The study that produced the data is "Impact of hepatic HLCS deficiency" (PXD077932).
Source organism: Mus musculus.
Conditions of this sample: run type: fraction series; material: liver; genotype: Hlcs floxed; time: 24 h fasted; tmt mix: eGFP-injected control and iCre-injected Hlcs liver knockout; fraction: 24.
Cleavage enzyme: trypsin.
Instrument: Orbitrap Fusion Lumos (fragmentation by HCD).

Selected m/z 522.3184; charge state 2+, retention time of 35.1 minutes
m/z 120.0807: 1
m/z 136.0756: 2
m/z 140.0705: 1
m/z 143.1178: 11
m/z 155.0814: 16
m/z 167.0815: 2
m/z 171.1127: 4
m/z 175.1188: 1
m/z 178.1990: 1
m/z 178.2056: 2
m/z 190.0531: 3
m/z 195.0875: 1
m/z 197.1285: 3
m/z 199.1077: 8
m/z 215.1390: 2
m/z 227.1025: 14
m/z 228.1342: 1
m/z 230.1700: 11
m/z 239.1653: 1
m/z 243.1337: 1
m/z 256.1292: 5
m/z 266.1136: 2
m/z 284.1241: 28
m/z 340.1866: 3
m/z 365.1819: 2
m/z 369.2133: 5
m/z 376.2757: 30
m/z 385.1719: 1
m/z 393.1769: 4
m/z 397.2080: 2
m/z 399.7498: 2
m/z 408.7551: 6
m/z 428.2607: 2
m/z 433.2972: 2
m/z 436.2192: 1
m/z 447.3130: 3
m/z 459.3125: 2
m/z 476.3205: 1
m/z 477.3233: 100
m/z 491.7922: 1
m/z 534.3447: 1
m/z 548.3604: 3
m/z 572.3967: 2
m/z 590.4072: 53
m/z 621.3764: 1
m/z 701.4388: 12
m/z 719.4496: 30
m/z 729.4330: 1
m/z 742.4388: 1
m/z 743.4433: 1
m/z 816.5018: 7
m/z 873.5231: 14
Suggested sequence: AVGPEITK[TMT6plex]
ID confidence: 99%
Not ruled out: nothing close
Theoretical neutral mass: 1042.6226 Da | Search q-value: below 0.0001 | Residues whose order the peaks leave open: A1-V2
Matched peaks: 477.3233 y2, 590.4072 y3, 376.2757 y1, 719.4496 y4, 284.1241 internal GPE, 155.0814 internal GP, 227.1025 internal PE, 873.5231 y6, 701.4388 y4-H2O, 143.1178 a2, 230.1700 intact tag, 199.1077 internal PE-CO, 816.5018 y5, 408.7551 y5^2+, 171.1127 b2, 340.1866 internal PEI, 197.1285 internal IT-H2O, 266.1136 internal GPE-H2O, 397.2080 internal GPEI, 399.7498 y5-H2O^2+, 572.3967 y3-H2O, 459.3125 y2-H2O, 215.1390 internal IT, 428.2607 y6-H2O^2+, 228.1342 b3, 436.2192 b5-H2O, 243.1337 internal EI